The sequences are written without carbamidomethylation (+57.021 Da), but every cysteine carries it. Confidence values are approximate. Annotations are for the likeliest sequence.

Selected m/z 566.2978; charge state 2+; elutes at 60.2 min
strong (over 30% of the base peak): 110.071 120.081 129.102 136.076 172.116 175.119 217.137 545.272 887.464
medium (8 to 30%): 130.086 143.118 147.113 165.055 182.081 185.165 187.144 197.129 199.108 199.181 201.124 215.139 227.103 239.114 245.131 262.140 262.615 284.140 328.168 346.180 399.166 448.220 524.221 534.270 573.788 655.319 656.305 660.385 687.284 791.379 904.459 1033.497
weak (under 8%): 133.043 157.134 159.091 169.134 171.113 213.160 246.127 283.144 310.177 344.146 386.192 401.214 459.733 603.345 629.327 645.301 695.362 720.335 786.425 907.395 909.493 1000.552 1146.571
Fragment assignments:
  147.113 y1 +K
  262.140 y2 +D
  448.220 y3 +W
  545.272 y4 +P
  887.464 y7 +TIQ
  1000.552 y8 +L
  245.131 b2 +ML
  346.180 b3 +T
  129.102 y1-H2O
  130.086 y1-NH3
  655.319 y5-H2O
  656.305 y5-NH3
  328.168 b3-H2O
  217.137 a2
  399.166 int PWD
  159.091 imm(W)
Proposed sequence: MLTIQPWDK
Est. probability: 60%
Not ruled out: MITIQPWDK, 40%
Measured neutral mass: 1130.581 Da

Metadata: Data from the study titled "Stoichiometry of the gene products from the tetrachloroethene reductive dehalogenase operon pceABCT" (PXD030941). Sample from Dehalobacter restrictus. For digestion, trypsin was used. The instrument was Orbitrap Exploris 480, and the fragmentation method was HCD.